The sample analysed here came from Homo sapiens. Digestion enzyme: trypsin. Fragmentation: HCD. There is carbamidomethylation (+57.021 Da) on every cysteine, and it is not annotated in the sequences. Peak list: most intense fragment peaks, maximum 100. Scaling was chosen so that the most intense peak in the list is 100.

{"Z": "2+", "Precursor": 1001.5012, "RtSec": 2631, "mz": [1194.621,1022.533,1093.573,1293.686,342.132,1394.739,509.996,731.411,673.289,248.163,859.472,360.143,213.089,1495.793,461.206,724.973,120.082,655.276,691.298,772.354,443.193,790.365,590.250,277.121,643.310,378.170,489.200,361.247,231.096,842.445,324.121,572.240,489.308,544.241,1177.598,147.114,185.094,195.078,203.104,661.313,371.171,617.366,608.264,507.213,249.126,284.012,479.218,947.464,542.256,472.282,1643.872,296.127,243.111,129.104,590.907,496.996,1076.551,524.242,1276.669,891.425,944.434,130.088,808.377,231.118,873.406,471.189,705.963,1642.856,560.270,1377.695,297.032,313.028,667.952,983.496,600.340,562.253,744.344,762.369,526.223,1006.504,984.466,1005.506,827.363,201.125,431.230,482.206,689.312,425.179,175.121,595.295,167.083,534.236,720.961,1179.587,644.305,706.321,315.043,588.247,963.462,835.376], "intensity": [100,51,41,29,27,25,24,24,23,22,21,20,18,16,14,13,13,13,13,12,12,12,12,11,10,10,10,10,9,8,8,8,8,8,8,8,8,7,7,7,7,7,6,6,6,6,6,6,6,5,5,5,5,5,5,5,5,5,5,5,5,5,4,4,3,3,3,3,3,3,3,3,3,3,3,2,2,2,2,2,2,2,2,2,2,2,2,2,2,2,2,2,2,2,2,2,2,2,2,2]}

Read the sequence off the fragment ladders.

A precursor at m/z 1001.5012 with charge 2+ means a neutral mass of 2000.988 Da.

y ladder, read from the C-terminal end, beginning with water plus a proton (19.018):
y1 147.114: +128.096 = K
y2 248.163: +101.049 = T
y3 361.247: +113.084 = L/I
y4 489.308: +128.061 = Q
y5 617.366: +128.058 = Q
y6 731.411: +114.045 = N
y7 859.472: +128.061 = Q
y8 1022.533: +163.061 = Y
y9 1093.573: +71.040 = A
y10 1194.621: +101.048 = T
y11 1293.686: +99.065 = V
y12 1394.739: +101.053 = T
y13 1495.793: +101.054 = T
y14 1642.856: +147.063 = F
What is left from the last y ion to MH+: 359.14 = a gap, not read here

Stepping through the b ions from the N-terminus, beginning from a proton (1.007):
b(n) 360.143: +359.136 = a gap, not read here
b(n) 507.213: +147.070 = F
b(n) 608.264: +101.051 = T
b(n) 808.377: +200.113 = a mass that would fit L/I + S, or T + V

Putting the steps together: <gap 359.136>FTTVTAYQNQQLTK. This is not a full sequence. Leu and Ile weigh the same, so both are written L.

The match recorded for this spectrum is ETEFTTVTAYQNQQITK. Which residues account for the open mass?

The gap of 359.136 is ETE, calculated 359.133.
The peptide's calculated mass is 2000.969 Da.

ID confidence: confident
Identified fragments:
mz,ion
120.082,imm F
129.104,y1-18
130.088,y1-17
147.114,y1
201.125,internal TV
203.104,a2
213.089,b2-18
243.111,internal QN
248.163,y2
249.126,internal FT
277.121,internal EF
342.132,b3-18
360.143,b3
361.247,y3
371.171,internal QNQ
378.170,internal TEF
472.282,y4-17
479.218,a4
489.200,b4-18
489.308,y4
507.213,b4
534.236,internal YQNQ
590.250,b5-18
600.340,y5-17
608.264,b5
617.366,y5
691.298,b6-18
731.411,y6
790.365,b7-18
808.377,b7
842.445,y7-17
859.472,y7
891.425,b8-18
1005.506,y8-17
1006.504,y8-17 isotope
1022.533,y8
1076.551,y9-17
1093.573,y9
1177.598,y10-17
1194.621,y10
1276.669,y11-17
1293.686,y11
1394.739,y12
1495.793,y13
1642.856,y14
1643.872,y14 isotope